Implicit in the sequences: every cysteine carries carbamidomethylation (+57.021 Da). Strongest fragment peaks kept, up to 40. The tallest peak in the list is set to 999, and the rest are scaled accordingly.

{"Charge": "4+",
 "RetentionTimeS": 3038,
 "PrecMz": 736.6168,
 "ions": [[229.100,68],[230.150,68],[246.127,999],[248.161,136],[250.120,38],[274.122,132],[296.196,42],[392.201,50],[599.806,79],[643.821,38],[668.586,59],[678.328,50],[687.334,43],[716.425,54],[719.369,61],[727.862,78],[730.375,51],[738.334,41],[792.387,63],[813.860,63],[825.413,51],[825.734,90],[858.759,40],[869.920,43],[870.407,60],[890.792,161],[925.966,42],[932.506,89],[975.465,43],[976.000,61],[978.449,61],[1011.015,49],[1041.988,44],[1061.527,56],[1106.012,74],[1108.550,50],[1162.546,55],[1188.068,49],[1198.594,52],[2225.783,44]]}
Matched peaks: 246.127 (a2), 890.792 (y25 3+), 248.161 (y2), 274.122 (b2), 932.506 (y9), 599.806 (y11 2+), 230.150 (y2-H2O), 792.387 (y22 3+), 1061.527 (y10), 716.425 (y7), 1198.594 (y11), 825.413 (y23 3+), 1011.015 (y19 2+), 1188.068 (y22 2+), 296.196 (internal-PVV), 925.966 (y17 2+)
Peptide: CIPVVCGHAVTHLDSVHETDGAQLVTK
Conf.: probable
Other candidates: nothing close
Modified residues: only the fixed ones
Calculated mass: 2942.4379 Da
Error: +0.1 ppm
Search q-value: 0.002
Source protein: Haptoglobin (J7FHC4)
Observed mass: 2942.438 Da
Cleavage: one end was not made by the enzyme
Residues whose order the peaks leave open: C1-I2, P3-V4, C6-H8, A9-V10, T11-V16, T19-D20, G21-V25, T26-K27

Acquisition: The sample: organism: Leucoraja erinacea (little skate); material: ampullae of Lorenzini hydrogel; extract: tryptic digest, MCX solid phase extraction. Proteins were cut into peptides with trypsin. The peptide ions were fragmented by HCD.